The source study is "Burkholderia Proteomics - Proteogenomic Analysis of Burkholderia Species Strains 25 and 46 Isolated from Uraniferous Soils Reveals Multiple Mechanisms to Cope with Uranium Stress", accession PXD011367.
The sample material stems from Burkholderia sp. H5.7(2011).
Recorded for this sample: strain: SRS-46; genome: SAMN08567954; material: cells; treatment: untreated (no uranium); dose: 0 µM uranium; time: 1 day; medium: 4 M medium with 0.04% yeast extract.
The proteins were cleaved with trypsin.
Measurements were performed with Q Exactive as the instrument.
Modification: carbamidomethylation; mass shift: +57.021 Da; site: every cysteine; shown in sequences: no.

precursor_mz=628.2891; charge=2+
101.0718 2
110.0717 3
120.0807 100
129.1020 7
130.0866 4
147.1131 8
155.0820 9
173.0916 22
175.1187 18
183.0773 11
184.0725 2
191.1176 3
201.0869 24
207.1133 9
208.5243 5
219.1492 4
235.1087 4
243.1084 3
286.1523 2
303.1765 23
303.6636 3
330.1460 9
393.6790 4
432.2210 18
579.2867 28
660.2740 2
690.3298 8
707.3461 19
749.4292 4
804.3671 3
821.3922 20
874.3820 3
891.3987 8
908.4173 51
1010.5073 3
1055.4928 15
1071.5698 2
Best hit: EAFSNQFEQR - 0.99
Elemental formula: C54H78N16O19; Monoisotopic mass: 1254.5629 Da; Neutral mass: 1254.564 Da; Order not shown by the fragments: E1-A2
Ions assigned:
| m/z | ion |
|---|---|
| 101.0718 | immonium Q |
| 120.0807 | immonium F |
| 173.0916 | a2 |
| 175.1187 | y1 |
| 183.0773 | b2-H2O |
| 201.0869 | b2 |
| 207.1133 | FS-CO internal |
| 235.1087 | FS internal |
| 243.1084 | NQ internal |
| 286.1523 | y2-NH3 |
| 303.1765 | y2 |
| 330.1460 | b3-H2O |
| 432.2210 | y3 |
| 579.2867 | y4 |
| 690.3298 | y5-NH3 |
| 707.3461 | y5 |
| 804.3671 | y6-NH3 |
| 821.3922 | y6 |
| 891.3987 | y7-NH3 |
| 908.4173 | y7 |
| 1055.4928 | y8 |